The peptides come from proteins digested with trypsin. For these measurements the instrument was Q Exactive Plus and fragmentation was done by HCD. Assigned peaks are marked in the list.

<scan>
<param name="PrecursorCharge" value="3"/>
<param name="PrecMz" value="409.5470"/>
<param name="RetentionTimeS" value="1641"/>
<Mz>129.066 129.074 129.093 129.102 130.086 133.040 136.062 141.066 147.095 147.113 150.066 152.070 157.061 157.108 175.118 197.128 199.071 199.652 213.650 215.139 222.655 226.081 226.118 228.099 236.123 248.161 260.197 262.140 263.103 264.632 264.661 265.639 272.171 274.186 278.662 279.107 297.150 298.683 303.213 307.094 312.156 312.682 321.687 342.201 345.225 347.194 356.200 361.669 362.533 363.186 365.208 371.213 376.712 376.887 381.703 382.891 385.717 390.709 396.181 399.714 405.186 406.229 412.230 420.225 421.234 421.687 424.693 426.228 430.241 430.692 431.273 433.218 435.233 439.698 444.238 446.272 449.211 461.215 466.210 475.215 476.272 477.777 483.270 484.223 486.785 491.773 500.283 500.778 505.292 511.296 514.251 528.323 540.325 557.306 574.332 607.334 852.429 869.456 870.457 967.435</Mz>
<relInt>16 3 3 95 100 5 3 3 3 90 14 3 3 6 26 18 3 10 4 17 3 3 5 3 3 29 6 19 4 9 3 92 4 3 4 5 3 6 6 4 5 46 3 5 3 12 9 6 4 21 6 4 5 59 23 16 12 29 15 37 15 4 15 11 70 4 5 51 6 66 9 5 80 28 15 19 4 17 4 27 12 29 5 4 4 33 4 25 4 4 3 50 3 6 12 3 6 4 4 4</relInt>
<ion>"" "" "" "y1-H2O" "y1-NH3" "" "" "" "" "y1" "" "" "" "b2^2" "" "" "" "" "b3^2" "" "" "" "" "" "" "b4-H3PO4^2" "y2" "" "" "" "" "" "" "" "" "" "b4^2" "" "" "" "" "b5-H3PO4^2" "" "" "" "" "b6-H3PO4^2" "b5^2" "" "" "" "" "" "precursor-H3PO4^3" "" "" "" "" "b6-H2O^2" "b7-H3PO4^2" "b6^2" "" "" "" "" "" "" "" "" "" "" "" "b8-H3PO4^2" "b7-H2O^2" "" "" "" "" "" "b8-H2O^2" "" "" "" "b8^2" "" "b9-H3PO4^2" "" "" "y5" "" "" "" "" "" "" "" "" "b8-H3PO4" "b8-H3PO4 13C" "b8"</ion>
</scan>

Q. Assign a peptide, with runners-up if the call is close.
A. RRLS[+79.9663]ESSALK
Reliability: very strong

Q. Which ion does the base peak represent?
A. You are looking at y1-NH3 at m/z 130.086, which corresponds to the last residue (K), charge 1+ after loss of ammonia.

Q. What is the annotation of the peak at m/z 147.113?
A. Peak at m/z 147.113, assigned y1: the last residue (K), charge 1+.